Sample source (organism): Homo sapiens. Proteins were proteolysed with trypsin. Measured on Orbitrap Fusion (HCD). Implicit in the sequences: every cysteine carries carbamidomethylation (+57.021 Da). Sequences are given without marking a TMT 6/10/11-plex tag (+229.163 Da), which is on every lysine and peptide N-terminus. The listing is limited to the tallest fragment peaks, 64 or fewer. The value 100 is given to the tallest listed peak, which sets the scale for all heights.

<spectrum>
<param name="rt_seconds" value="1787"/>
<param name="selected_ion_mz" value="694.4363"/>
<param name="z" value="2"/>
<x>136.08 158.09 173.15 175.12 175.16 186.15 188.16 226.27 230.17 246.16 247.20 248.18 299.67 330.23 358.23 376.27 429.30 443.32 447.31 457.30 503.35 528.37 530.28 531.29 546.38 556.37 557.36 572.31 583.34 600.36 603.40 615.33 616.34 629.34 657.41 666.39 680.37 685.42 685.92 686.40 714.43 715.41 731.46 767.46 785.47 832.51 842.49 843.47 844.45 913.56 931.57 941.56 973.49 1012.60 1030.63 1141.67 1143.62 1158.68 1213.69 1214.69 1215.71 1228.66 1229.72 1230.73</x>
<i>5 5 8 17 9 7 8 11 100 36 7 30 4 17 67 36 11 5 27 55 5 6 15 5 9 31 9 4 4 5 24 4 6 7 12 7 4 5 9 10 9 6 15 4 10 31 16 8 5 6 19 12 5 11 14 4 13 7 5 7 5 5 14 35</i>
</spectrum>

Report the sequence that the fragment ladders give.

At charge 2+, a precursor m/z of 694.4363 gives a neutral mass of 1386.858 Da.

y series read C-terminus first; origin at water plus a proton (19.018):
y1 376.27: +357.25 = K(+229.16)
y2 447.31: +71.04 = A
y3 546.38: +99.07 = V
y4 603.40: +57.02 = G
y5 731.46: +128.06 = Q
y6 832.51: +101.05 = T
y7 931.57: +99.06 = V
y8 1030.63: +99.06 = V
Beyond the last y ion, up to the whole peptide (MH+): 357.24 = Q with the terminal +229.16

b series | from N-terminus | start H+ (1.007):
b1 358.23: +357.22 = Q with the terminal +229.16
b2 457.30: +99.07 = V
b3 556.37: +99.07 = V
b4 657.41: +101.04 = T
b5 785.47: +128.06 = Q
b6 842.49: +57.02 = G
b7 941.56: +99.07 = V
b8 1012.60: +71.04 = A
Remainder from the last b ion to MH+ minus water: 357.25 = K(+229.16)

Assigned peptide QVVTQGVAK, theoretical mass 1386.860 Da.

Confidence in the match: almost certain
Interpreted peaks: cleaved tag (230.17) | a(1) (330.23) | b(1) (358.23) | y(1) (376.27) | a(2) (429.30) | y(2) (447.31) | b(2) (457.30) | a(3) (528.37) | y(3) (546.38) | b(3) (556.37) | y(4) (603.40) | b(4) (657.41) | precursor-NH3(2+) (685.92) | y(5)-NH3 (714.43) | y(5) (731.46) | b(5)-H2O (767.46) | b(5) (785.47) | y(6) (832.51) | b(6) (842.49) | y(7)-H2O (913.56) | y(7) (931.57) | b(7) (941.56) | b(8) (1012.60) | y(8) (1030.63)